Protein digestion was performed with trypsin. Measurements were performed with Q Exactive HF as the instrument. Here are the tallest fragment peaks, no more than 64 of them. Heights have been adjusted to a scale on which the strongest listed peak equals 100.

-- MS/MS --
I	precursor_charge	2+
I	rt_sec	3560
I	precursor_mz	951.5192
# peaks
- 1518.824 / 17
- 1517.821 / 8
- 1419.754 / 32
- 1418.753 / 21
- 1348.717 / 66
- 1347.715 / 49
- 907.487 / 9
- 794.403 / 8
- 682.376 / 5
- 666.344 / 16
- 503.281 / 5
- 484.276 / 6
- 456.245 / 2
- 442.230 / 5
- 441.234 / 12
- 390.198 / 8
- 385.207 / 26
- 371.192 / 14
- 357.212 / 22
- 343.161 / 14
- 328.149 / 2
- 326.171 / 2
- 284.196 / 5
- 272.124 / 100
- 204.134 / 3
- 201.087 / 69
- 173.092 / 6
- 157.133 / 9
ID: AEAIVAPTELLQYLGQ(deam)GK
Confidence in the match: probable
Modified residues: deamidation on Q16
Explained intensity: 88%
Precursor neutral mass: 1901.024 Da
Peak identities: b3 272.124, b2 201.087, y12 isotope 1348.717, y12 1347.715, y13 isotope 1419.754, b4 385.207, a4 357.212, y13 1418.753, y6 666.344, PTEL internal 441.234, y8 907.487, y7 794.403, y4 390.198, y14 1517.821, a2 173.092, b5 484.276, PTELLQ internal 682.376, y5 503.281, AIV internal 284.196, y2 204.134, PTE internal 328.149